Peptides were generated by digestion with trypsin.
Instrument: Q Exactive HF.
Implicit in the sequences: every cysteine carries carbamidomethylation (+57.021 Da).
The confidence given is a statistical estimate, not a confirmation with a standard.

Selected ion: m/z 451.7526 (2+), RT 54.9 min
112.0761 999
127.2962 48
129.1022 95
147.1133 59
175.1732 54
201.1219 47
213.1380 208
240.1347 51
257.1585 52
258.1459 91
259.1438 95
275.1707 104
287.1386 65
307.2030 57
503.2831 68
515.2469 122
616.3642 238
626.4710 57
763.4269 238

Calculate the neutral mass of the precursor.
901.491 Da [(m/z − 1.00728) × 2].

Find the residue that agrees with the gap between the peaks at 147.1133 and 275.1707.
Gap 128.0574: glutamine (Q), residue mass 128.0586.

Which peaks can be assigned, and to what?
147.1133: y1 +K
275.1707: y2 +Q
503.2831: y4 +DI
616.3642: y5 +L
763.4269: y6 +F
287.1386: b2 +(ac)-PF
515.2469: b4 +LD
129.1022: y1-H2O
257.1585: y2-H2O
258.1459: y2-NH3
112.0761: a1
259.1438: a2

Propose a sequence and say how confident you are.
(ac)-PFLDIQK
Probability: 99%

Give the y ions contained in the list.
y1, y2, y4, y5 and y6.